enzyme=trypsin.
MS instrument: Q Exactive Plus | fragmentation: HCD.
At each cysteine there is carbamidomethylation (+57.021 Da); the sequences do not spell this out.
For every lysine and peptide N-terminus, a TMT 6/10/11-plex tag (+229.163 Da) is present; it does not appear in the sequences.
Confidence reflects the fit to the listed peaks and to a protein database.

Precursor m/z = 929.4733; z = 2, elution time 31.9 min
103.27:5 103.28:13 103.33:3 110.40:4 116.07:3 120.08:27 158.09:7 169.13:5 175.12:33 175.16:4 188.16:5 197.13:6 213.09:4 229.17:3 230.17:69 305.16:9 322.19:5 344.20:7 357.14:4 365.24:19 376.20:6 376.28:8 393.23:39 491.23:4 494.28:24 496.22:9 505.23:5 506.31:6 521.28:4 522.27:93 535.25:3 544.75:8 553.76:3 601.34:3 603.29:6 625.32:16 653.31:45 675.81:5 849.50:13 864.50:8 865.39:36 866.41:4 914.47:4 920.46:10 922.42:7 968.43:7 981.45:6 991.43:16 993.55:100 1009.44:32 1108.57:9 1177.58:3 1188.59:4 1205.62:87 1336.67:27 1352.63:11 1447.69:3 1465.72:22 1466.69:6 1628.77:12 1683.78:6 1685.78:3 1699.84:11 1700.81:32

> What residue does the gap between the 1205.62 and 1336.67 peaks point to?
For a gap of 131.05, the match is methionine (M), with residue mass 131.04.

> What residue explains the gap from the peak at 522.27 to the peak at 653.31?
The step is 131.04; methionine (M) has residue mass 131.04 and matches it.

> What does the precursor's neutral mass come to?
1856.932 Da, from (m/z − 1.00728) × 2.

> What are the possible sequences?
YEMPN(+0.98)GSPVFIAFR
How sure: high

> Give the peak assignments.
imm. F 120.08, y1-NH3 158.09, internal PV-CO 169.13, y1 175.12, internal PV 197.13, internal PN(+0.98) 213.09, whole tag 230.17, y2-NH3 305.16, y2 322.19, internal PVF 344.20, internal PN(+0.98)GS 357.14, a1 365.24, y3-NH3 376.20, b1 393.23, a2 494.28, y4 506.31, b2 522.27, a3 625.32, b3 653.31, y7 849.50, b5 865.39, p-H2O^2 920.46, b6 922.42, a7 981.45, b7-H2O 991.43, y9 993.55, b7 1009.44, y10 1108.57, y11-NH3 1188.59, y11 1205.62, y12 1336.67, b10 1352.63, b11-H2O 1447.69, b11 1465.72

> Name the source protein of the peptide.
CD166 antigen (ALCAM, P42292), residues 64 to 77.

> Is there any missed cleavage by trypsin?
No site was missed.

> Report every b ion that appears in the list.
b1, b2, b3, b5, b6, b7, b10 and b11.

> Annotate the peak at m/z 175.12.
The ion y1 gives the peak at m/z 175.12; it corresponds to the last residue (R), charge 1+.